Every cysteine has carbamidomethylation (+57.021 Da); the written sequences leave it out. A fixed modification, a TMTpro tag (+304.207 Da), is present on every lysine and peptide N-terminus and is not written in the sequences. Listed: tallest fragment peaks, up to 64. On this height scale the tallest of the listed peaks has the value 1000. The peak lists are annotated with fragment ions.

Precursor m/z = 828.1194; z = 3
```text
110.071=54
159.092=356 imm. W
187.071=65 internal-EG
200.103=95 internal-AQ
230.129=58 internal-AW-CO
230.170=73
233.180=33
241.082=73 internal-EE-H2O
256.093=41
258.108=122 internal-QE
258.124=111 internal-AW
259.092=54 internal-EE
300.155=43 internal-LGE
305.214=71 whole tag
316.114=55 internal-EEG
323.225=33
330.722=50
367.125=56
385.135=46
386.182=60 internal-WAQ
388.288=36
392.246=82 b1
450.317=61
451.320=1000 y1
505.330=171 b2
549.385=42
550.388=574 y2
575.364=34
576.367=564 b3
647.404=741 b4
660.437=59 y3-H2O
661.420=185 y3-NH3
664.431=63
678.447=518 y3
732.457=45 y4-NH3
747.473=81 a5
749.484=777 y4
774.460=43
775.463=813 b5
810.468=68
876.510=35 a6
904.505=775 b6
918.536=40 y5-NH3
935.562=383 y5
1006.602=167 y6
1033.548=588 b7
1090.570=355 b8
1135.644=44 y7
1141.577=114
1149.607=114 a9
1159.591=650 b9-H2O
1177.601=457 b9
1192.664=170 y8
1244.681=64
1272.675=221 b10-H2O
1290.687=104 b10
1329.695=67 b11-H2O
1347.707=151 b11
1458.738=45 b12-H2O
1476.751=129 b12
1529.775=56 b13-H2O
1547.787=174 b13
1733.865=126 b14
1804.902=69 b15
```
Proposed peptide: SLAAQEEGSLGEAWAQVK (99%)
Calculated mass: 2481.3360 Da | Mass error: +0.1 ppm | Intensity explained: 93% | Cleavages seen: 17 of 17 | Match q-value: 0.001 | Protein: Growth arrest-specific protein 7 (Gas7, O55148) | Protein positions: 207-224 | Neutral mass: 2481.336 Da | Termini: one end was not made by the enzyme | Residues the ladder does not order: none

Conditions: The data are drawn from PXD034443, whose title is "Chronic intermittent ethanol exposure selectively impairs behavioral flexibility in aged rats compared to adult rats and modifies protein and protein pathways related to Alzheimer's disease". In terms of species, the sample is from Rattus norvegicus. Conditions of this sample: material: hippocampus; time: young adult (8 weeks old at start); tmt mix: ethanol gavage and water gavage rats; fraction: 23. Digestion of the proteins employed trypsin. Acquisition instrument: Q Exactive HF.